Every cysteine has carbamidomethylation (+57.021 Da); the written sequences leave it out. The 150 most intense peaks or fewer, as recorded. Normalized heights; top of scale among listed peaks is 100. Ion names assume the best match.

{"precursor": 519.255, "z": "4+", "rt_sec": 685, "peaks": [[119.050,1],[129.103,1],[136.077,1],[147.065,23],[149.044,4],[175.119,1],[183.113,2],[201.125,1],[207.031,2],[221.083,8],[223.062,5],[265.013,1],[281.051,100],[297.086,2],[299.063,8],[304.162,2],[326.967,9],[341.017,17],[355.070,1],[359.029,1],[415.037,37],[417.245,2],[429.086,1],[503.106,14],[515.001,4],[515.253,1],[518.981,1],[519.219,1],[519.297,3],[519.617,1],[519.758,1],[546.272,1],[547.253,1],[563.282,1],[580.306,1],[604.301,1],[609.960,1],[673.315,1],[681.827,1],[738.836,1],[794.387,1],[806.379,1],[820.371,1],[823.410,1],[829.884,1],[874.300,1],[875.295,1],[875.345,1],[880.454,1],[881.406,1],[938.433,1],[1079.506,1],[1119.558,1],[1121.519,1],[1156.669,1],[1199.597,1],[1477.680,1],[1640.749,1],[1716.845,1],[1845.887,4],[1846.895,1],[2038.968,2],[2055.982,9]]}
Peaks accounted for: 136.077 [imm. Y], 175.119 [y1], 201.125 [a2], 304.162 [y2], 417.245 [y3], 515.001 [precursor-17^4], 515.253 [precursor-17^4+i], 563.282 [y4-17], 580.306 [y4], 604.301 [y9^2], 681.827 [b11-18^2], 738.836 [b12-18^2], 806.379 [y6-17], 820.371 [b13-18^2], 823.410 [y6], 938.433 [y7], 1119.558 [b9-17], 1477.680 [b12-17], 1640.749 [b13-17], 1716.845 [y13], 1845.887 [y14], 1846.895 [y14+i]
Call: EVEDRTHLRDENYLER, fairly confident, 90%
Formula: C86H136N28O32 | Calculated monoisotopic mass: 2072.9875 Da | Explained intensity: 9% | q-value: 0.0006 | Precursor neutral mass: 2072.991 Da | Stretches of unproven order: E1-V2, D4-H7, L8-R9, E11-N12

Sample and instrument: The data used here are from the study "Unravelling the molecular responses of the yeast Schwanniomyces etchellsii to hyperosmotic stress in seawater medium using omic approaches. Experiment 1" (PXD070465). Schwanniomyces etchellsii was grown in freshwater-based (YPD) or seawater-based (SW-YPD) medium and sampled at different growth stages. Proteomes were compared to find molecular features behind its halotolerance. Experimental condition: organism: Schwanniomyces etchellsii; strain: CECT 11406; material: yeast cells. The enzyme used for digestion was trypsin. The data come from TripleTOF 6600+.